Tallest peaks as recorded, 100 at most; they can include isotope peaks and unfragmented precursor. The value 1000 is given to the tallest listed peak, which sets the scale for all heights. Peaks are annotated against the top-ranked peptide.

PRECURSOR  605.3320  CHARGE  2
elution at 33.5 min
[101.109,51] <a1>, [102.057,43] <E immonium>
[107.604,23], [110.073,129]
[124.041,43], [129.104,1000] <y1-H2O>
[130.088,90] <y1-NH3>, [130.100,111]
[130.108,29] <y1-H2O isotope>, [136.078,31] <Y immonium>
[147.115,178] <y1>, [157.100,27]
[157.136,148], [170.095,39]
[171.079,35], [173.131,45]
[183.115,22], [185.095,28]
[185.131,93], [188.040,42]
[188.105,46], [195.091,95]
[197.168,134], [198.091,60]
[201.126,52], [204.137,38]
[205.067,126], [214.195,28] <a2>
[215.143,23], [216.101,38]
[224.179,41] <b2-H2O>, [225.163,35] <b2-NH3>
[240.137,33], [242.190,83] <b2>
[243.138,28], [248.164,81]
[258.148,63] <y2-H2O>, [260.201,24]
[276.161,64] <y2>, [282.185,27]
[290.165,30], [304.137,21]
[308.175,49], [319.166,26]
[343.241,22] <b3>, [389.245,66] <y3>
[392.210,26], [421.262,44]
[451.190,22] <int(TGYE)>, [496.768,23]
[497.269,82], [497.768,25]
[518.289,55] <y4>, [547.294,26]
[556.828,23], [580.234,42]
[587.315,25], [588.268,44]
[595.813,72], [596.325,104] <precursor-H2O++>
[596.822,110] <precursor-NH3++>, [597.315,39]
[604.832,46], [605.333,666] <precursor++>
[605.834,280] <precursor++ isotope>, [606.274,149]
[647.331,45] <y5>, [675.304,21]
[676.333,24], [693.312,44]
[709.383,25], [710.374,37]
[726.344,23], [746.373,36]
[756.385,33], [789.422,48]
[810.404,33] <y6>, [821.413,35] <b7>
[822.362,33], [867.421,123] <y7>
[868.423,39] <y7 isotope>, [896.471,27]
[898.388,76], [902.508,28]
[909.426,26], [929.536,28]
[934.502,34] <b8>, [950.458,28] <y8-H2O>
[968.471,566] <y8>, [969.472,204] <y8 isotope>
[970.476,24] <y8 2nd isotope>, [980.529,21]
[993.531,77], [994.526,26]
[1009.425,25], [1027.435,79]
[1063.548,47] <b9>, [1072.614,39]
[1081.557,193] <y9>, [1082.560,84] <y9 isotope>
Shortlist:
  KITGYEELEK, high
Modified residues: none; Precursor mass error: +17.0 ppm; Explained intensity: 59%; Order not fixed by the main ion series: none
Likely co-fragmented peptide: HGLILEANNTK, 2+, precursor 605.34. Ions: 195.091 = b2; 248.164 = y2; 308.175 = b3; 421.262 = b4; 547.294 = y5; 676.333 = y6; 789.422 = y7; 902.508 = y8; 1072.614 = y10

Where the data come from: Sample details: material: bacterial cells; medium: meat simulation medium; time: exponential growth phase. Protease: trypsin. The fragmentation method was HCD, and the measurements were made on Q Exactive HF-X.